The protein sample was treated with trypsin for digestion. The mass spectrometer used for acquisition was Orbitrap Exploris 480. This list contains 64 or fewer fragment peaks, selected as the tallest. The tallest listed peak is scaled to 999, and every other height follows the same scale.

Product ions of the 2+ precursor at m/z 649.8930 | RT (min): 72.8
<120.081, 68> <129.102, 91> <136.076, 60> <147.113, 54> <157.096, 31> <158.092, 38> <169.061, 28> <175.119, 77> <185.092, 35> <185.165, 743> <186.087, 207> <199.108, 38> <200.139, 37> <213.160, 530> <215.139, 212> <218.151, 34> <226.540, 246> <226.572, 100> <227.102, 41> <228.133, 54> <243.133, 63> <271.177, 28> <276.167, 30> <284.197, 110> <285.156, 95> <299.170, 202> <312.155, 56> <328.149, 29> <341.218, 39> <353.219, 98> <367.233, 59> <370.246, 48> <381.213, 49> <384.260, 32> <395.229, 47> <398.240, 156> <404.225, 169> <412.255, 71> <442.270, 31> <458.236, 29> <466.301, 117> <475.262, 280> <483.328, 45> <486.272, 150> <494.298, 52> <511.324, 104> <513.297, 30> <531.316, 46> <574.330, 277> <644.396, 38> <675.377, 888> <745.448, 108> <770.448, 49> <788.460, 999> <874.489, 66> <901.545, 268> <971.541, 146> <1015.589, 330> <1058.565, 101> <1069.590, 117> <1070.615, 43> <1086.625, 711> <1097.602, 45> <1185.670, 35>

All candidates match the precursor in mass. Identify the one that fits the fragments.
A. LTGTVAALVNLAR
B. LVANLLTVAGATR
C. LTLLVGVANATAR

Option B.

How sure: near certain
Assignments: 788.460: y8; 675.377: y7; 185.165: a2; 1086.625: y11; 213.160: b2; 1015.589: y10; 475.262: y5; 574.330: y6; 901.545: y9; 215.139: internal-LT; 186.087: internal-AN; 299.170: internal-ANL; 404.225: y4; 398.240: b4; 1069.590: y11-NH3; 284.197: b3; 511.324: b5; 285.156: internal-VAN; 175.119: y1; 412.255: internal-ANLL; 228.133: internal-NL; 494.298: b5-NH3; 770.448: y8-H2O; 381.213: b4-NH3; 370.246: a4; 483.328: a5; 341.218: internal-NLL; 158.092: y1-NH3; 200.139: internal-NL-CO; 442.270: y9-H2O 2+; 276.167: y2; 458.236: y5-NH3
Probably mixed in: EISPETLAEIAK (2+), giving 147.113: y1; 218.151: y2; 243.133: b2; 531.316: y5; 644.396: y6; 745.448: y7; 874.489: y8; 971.541: y9; 1058.565: y10